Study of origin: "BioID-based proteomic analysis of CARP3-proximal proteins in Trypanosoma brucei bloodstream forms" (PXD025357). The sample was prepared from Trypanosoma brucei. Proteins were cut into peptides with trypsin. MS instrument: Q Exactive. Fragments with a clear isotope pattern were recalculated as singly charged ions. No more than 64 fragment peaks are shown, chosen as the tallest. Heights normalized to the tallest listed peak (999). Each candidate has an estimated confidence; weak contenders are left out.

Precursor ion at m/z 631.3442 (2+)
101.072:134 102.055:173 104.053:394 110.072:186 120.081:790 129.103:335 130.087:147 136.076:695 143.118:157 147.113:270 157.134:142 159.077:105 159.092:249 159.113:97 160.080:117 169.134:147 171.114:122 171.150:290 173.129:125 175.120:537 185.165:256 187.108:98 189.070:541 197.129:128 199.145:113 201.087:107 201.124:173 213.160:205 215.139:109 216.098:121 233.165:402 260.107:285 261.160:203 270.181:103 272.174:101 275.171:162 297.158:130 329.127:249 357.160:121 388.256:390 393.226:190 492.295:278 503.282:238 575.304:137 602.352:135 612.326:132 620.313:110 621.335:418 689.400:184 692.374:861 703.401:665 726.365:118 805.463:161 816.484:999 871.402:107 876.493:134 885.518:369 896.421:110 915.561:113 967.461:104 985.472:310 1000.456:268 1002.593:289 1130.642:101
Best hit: MGASVLTVDLGAK
Estimated confidence: firm
Other candidates: none close
Theoretical neutral mass: 1260.6748 Da
Share of listed intensity explained: 36%
Cleavages seen: 11 of 12
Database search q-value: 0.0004
From protein: Uncharacterized protein (Tb11.02.0380, Q386M5)
Residues: 279-291
Species: Trypanosoma brucei
Neutral mass: 1260.674 Da
Residues the ladder does not order: G11-A12
Labelled peaks: y(8) = 816.484, y(7) = 703.401, b(2) = 189.070, imm(M) = 104.053, y(4) = 388.256, y(1)-H2O = 129.103, y(10) = 1002.593, b(3) = 260.107, y(1) = 147.113, b(4)-H2O = 329.127, y(5) = 503.282, y(2)-NH3 = 201.124, y(3) = 275.171, y(1)-NH3 = 130.087, y(6) = 602.352, GAS internal = 216.098, y(9) = 915.561, y(12) = 1130.642